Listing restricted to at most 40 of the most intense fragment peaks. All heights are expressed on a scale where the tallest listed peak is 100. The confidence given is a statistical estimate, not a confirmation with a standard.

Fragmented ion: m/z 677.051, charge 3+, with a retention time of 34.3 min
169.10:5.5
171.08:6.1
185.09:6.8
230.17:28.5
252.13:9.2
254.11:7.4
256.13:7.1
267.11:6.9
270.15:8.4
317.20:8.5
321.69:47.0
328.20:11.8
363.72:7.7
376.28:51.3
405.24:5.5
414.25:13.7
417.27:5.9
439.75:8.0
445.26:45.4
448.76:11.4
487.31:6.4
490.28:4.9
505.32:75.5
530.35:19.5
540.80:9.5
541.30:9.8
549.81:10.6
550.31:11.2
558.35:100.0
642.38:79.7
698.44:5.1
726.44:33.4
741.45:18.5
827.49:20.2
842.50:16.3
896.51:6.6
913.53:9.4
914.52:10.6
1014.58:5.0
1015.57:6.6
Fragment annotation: 376.28 [y1], 505.32 [y2], 642.38 [y3], 321.69 [y3 2+], 741.45 [y4], 842.50 [y5], 913.53 [y6], 1014.58 [y7], 317.20 [b1], 445.26 [b2], 558.35 [b3], 726.44 [b5], 827.49 [b6], 914.52 [b7], 1015.57 [b8], 487.31 [y2-H2O], 448.76 [y6-NH3 2+], 549.81 [y8-NH3 2+], 896.51 [b7-H2O], 417.27 [a2], 530.35 [a3], 698.44 [a5], 169.10 [int(PA)], 252.13 [int(PAT-H2O)], 267.11 [int(HE)], 270.15 [int(PAT)], 230.17 [cleaved tag], 550.31 [y8-NH3 2+ isotope]
Leading candidate: [TMT6plex]-SQLPATSTTATVHEK[TMT6plex]
Conf.: 99%
Alternative assignments: none close
Chemical formula: C82[13C]8H151N21[15N]2O29
Calculated monoisotopic mass: 2028.1257 Da
Source protein: Ankyrin 2, isoform U (Ank2, M9MRX4)
Position in protein: 1723-1737
Neutral mass: 2028.131 Da
Stretches of unproven order: P4-A5

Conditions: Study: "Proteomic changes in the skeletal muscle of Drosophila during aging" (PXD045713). Source species: Drosophila melanogaster. Sample details: run type: fraction series; strain: w1118; material: thorax (skeletal muscle), male; mixed conditions: age 1 week and 8 weeks; fraction: 15. Protease for the digest: trypsin. Note that the data were acquired on Orbitrap Fusion with HCD fragmentation.